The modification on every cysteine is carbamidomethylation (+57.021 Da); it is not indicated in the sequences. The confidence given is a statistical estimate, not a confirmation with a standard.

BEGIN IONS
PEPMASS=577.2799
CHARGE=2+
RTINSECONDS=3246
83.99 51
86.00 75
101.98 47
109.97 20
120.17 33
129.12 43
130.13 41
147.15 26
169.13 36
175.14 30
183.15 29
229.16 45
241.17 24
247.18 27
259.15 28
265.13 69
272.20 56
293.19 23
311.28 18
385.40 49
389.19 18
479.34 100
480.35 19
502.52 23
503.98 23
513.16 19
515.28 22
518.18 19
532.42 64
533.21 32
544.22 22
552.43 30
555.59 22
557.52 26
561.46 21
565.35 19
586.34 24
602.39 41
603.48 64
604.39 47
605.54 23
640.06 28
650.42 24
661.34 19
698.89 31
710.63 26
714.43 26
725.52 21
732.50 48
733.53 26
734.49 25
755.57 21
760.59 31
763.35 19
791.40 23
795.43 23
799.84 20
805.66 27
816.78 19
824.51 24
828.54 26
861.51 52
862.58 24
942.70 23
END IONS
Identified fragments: 175.14 [y1], 272.20 [y2], 385.40 [y3], 532.42 [y4], 603.48 [y5], 732.50 [y6], 861.51 [y7], 293.19 [b2], 265.13 [a2], 86.00 [immonium L/I], 120.17 [immonium F], 733.53 [y6 iso1], 862.58 [y7 iso1]
Matches:
  EYEEAFLPR, probability 0.99
Monoisotopic mass: 1152.5451 Da
Bond coverage: 7 of 8
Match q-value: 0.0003
Precursor neutral mass: 1152.545 Da
Residues whose order the peaks leave open: E1-Y2

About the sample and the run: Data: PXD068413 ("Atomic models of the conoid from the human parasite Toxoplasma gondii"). The sample was sourced from Toxoplasma gondii. Protease for the digest: trypsin. MS instrument: Orbitrap Eclipse. The fragment scans are low resolution (about ±0.5 m/z).